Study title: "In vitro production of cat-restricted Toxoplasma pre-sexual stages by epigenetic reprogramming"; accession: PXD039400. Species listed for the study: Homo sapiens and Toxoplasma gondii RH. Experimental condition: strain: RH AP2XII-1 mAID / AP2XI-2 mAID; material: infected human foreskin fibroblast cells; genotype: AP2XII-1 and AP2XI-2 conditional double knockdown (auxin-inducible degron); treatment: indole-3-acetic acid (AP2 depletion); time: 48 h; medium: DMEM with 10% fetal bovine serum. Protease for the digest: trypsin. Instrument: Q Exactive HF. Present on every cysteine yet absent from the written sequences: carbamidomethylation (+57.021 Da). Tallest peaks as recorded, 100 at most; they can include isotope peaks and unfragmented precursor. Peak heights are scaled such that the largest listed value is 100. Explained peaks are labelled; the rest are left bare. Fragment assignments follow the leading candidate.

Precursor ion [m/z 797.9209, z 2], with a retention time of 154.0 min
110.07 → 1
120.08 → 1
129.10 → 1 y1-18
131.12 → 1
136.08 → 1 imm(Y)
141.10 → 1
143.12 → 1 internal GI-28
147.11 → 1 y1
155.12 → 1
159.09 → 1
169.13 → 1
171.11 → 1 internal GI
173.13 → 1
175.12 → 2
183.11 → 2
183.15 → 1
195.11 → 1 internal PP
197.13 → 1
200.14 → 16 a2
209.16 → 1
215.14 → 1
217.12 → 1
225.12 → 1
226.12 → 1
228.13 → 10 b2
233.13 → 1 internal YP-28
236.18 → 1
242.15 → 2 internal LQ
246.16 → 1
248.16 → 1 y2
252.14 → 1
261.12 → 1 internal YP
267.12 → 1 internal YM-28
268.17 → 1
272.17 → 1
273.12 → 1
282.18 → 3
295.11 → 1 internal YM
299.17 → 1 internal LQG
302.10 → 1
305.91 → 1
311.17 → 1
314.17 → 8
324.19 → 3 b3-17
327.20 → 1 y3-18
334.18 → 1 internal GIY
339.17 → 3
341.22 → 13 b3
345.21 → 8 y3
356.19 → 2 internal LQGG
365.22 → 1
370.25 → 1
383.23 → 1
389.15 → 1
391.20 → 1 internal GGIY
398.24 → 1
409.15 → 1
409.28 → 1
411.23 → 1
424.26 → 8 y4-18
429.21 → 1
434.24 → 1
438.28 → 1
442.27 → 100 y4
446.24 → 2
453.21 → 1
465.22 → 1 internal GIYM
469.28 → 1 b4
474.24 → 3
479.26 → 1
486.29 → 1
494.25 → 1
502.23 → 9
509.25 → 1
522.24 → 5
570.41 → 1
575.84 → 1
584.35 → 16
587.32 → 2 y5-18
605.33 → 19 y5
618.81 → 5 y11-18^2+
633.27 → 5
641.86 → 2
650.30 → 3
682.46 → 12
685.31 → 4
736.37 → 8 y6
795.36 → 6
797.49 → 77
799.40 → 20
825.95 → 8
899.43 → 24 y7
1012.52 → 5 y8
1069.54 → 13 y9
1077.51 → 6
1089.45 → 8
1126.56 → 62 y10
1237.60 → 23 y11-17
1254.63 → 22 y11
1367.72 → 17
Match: NLLQGGIYMYPPTK (prob. 99%)
Elemental formula: C74H115N17O20S; Calculated mass: 1593.8225 Da; Precursor mass error: +3.0 ppm; Explained intensity: 59%; Backbone bonds with an ion: 12 of 13; Protein: fructose-bisphosphatase (BN1205_004290, A0A0F7VES8); Protein positions: 285-298; Organism: Toxoplasma gondii